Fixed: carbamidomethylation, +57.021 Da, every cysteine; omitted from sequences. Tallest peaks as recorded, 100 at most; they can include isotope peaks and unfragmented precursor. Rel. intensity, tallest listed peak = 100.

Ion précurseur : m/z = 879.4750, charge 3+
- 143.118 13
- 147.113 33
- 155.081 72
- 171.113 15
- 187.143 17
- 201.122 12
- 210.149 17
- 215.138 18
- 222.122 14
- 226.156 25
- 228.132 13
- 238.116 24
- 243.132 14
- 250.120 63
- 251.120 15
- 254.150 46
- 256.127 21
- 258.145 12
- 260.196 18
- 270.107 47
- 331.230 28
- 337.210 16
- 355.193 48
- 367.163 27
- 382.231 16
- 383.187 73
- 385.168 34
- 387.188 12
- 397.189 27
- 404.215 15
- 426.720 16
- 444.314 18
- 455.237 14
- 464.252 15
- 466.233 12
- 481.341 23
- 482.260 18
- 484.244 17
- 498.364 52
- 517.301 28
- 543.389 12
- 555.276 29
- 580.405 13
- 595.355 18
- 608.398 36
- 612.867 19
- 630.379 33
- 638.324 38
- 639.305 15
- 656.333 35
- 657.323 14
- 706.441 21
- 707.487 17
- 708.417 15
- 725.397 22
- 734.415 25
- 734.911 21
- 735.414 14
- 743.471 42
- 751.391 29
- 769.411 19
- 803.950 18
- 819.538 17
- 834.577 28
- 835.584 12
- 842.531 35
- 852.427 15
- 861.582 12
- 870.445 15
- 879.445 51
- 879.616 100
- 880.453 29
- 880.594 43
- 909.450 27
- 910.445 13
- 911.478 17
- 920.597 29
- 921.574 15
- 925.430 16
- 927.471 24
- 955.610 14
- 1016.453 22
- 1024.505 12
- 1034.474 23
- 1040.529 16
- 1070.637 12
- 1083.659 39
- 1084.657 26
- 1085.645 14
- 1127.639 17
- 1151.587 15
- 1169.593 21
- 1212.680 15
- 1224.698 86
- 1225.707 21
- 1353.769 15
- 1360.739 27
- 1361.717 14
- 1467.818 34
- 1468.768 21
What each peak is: 147.113 y1, 260.196 y2, 331.230 y3, 444.314 y4, 543.389 y5, 706.441 y6, 819.538 y7, 920.597 y8, 1083.659 y9, 1212.680 y10, 1467.818 y13, 734.415 y13++, 155.081 b2, 254.150 b3, 355.193 b4, 484.244 b5, 555.276 b6, 656.333 b7, 769.411 b8, 870.445 b9, 927.471 b10, 1169.593 b12, 725.397 y13-H2O++, 466.233 b5-H2O, 638.324 b7-H2O, 751.391 b8-H2O, 909.450 b10-H2O, 1151.587 b12-H2O, 226.156 a3, 238.116 int(PGT-H2O), 256.127 int(PGT), 258.145 int(GVT), 387.188 int(GVTE), 734.911 y13++ M+1, 735.414 y13++ M+2, 910.445 b10-H2O M+1, 1084.657 y9 M+1
Call: PGVTEATITGLEPGTEYTIYVIALK
Confidence: 99%
Alternatives: none
PTMs: none | Elemental formula: C121H194N26O39 | Backbone bonds with an ion: 20 of 24 | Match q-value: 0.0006 | Protein match: Fibronectin (FN1, P02751) | Residues: 2044-2068

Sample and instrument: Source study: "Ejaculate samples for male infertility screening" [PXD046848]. The material is from Homo sapiens. The study compares the proteome of whole ejaculate with the proteomes of seminal plasma and spermatozoa separated from the same ejaculate. The aim is to judge whether ejaculate can serve as a simple specimen for protein markers of male fertility. Semen came from three healthy normozoospermic fertile donors; each fraction was measured by label-free shotgun proteomics with technical replicate injections. The sample: material: spermatozoa; clinical group: healthy normozoospermic fertile. Digestion protease: trypsin. Instrument used: Q Exactive HF.